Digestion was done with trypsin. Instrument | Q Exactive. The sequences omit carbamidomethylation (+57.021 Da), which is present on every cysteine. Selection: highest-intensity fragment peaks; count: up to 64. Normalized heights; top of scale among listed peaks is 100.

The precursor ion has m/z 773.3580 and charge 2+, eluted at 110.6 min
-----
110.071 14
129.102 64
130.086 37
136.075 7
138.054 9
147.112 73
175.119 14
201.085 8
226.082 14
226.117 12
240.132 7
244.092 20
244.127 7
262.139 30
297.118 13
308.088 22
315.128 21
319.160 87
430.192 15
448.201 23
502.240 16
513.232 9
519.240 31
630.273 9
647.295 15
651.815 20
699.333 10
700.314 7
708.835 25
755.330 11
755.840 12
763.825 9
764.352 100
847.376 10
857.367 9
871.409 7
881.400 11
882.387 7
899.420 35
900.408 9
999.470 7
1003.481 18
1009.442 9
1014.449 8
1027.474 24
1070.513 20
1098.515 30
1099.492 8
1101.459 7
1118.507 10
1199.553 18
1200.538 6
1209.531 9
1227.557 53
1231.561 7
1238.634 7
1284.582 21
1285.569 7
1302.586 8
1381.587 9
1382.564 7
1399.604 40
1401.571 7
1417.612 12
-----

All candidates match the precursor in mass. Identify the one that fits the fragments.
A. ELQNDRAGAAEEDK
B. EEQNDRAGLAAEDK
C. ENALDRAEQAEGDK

The peptide is ENALDRAEQAEGDK (C). The number of matched b and y ions is 6 for A, 6 for B and 21 for C.

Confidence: 99%
Assignments:
- 764.352: p-H2O^2
- 319.160: y3
- 147.112: y1
- 129.102: y1-H2O
- 1227.557: b11
- 1399.604: b13
- 130.086: y1-NH3
- 899.420: b8
- 519.240: y5
- 1098.515: b10
- 262.139: y2
- 708.835: y13^2
- 1027.474: b9
- 448.201: y4
- 315.128: b3
- 1284.582: b12
- 1070.513: a10
- 244.092: b2
- 651.815: y12^2
- 1199.553: a11
- 1003.481: y9
- 502.240: y9^2
- 647.295: y6
- 430.192: y4-H2O
- 226.082: b2-H2O
- 297.118: b3-H2O
- 881.400: b8-H2O
- 1118.507: y10
- 699.333: b6
- 847.376: y8
- 1381.587: b13-H2O
- 630.273: y6-NH3
- 1209.531: b11-H2O
- 201.085: int. AE
- 244.127: y2-H2O
- 882.387: b8-NH3
- 1382.564: b13-NH3